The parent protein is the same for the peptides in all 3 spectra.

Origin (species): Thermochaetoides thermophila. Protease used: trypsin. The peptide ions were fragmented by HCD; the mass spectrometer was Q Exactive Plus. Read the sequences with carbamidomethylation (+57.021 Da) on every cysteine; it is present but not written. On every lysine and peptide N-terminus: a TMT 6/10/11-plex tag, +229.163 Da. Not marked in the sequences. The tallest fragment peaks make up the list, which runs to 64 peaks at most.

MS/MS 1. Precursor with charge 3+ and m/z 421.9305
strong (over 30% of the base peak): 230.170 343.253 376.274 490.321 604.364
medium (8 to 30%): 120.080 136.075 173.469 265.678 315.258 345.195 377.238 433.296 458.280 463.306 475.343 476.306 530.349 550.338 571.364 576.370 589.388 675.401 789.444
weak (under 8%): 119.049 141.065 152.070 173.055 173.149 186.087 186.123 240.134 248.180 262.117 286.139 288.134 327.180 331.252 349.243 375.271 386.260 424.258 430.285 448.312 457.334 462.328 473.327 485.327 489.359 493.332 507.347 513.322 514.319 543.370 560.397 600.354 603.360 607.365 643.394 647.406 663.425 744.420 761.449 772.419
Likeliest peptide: IFNANVK
How sure: secure
Explained peaks:
| m/z | ion |
|---|---|
| 376.274 | y1 |
| 604.364 | b3 |
| 343.253 | b1 |
| 230.170 | cleaved tag |
| 490.321 | b2 |
| 475.343 | y2 |
| 675.401 | b4 |
| 120.080 | imm(F) |
| 315.258 | a1 |
| 789.444 | b5 |
| 576.370 | a3 |
| 589.388 | y3 |
| 647.406 | a4 |
| 643.394 | y4-NH3 |
| 462.328 | a2 |
| 761.449 | a5 |
| 186.087 | NA internal |
| 772.419 | b5-NH3 |
| 457.334 | y2-H2O |
| 262.117 | FN internal |

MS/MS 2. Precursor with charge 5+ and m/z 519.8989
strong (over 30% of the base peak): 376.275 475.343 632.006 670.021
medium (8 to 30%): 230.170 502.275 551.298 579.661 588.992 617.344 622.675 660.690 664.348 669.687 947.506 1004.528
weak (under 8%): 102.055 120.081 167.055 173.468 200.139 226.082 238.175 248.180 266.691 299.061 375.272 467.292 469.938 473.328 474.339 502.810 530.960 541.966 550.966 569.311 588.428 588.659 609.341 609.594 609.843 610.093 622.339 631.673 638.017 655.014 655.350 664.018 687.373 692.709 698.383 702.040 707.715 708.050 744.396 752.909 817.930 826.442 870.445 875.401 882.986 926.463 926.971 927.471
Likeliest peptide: KGTTSANDRDFLENIVK
How sure: secure
Explained peaks:
| m/z | ion |
|---|---|
| 670.021 | b14+++ |
| 475.343 | y2 |
| 376.275 | y1 |
| 632.006 | b13+++ |
| 588.992 | b12+++ |
| 551.298 | b11+++ |
| 502.275 | b10+++ |
| 1004.528 | b14++ |
| 947.506 | b13++ |
| 617.344 | b8++ |
| 230.170 | cleaved tag |
| 744.396 | b10-NH3++ |
| 588.428 | y3 |
| 708.050 | b15+++ isotope |
| 817.930 | b11-NH3++ |
| 238.175 | y2++ |
| 826.442 | b11++ |
| 102.055 | imm(E) |
| 120.081 | imm(F) |
| 467.292 | b5++ |
| 882.986 | b12++ |
| 707.715 | b15+++ |
| 752.909 | b10++ |
| 502.810 | b6++ |

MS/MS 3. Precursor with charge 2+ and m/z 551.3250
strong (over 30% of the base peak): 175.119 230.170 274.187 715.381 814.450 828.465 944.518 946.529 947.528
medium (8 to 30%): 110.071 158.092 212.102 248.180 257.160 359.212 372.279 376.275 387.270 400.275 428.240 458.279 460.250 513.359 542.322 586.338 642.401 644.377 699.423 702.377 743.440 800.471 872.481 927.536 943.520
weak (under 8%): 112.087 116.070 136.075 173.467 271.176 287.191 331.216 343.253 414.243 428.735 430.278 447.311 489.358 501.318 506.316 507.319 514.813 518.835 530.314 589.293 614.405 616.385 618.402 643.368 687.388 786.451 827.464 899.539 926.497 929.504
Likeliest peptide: GIIEGEVR
How sure: secure
Explained peaks:
| m/z | ion |
|---|---|
| 828.465 | b6 |
| 274.187 | y2 |
| 175.119 | y1 |
| 230.170 | cleaved tag |
| 642.401 | b4 |
| 927.536 | b7 |
| 800.471 | a6 |
| 460.250 | y4 |
| 699.423 | b5 |
| 400.275 | b2 |
| 513.359 | b3 |
| 702.377 | y6 |
| 158.092 | y1-NH3 |
| 257.160 | y2-NH3 |
| 542.322 | precursor-H2O++ |
| 372.279 | a2 |
| 287.191 | b1 |
| 899.539 | a7 |
| 112.087 | imm(R-NH3) |
| 589.293 | y5 |
| 614.405 | a4 |

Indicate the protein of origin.
Band 7 domain-containing protein (CTHT_0019930, G0S372, Chaetomium thermophilum).

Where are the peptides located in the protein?
KGTTSANDRDFLENIVK (126-142), GIIEGEVR (143-150), IFNANVK (187-193).

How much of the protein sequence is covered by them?
Sequence coverage is 5% (32 of 582 residues).